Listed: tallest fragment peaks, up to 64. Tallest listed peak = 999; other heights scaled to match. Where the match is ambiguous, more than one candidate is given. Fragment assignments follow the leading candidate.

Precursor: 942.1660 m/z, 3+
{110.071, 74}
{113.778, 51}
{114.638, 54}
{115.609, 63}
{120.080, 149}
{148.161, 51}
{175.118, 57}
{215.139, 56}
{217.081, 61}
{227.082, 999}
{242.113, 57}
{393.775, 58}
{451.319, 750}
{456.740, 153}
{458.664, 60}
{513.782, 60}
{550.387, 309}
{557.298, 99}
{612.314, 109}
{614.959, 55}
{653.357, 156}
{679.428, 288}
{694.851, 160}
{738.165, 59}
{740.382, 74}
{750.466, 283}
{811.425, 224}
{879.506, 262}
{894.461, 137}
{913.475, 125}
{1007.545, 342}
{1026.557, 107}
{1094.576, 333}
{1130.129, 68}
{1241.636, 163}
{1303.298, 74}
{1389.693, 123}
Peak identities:
451.32 → y1
550.39 → y2
679.43 → y3
750.47 → y4
879.51 → y5
653.36 → b3
740.38 → b4
811.43 → b5
1241.64 → b9
894.46 → b6-H2O
1094.58 → b8-H2O
215.14 → internal-TL
217.08 → internal-SE
120.08 → imm F
Call: (+304.21)-NYASATLSEFLSEEVEAEVK(+304.21) (prob. 90%)
Calculated monoisotopic mass: 2823.4675 Da | Intensity explained: 51% | Protein's organism: Rattus norvegicus | Neutral mass: 2823.476 Da

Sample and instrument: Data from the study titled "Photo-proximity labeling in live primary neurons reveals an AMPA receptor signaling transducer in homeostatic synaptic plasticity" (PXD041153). Biological source: Rattus norvegicus. The sample: material: primary neurons. Digestion protease: trypsin. The experiment used Orbitrap Exploris 480 as its mass spectrometer. Fragment m/z values are singly charged equivalents where a charge could be assigned, and as recorded otherwise.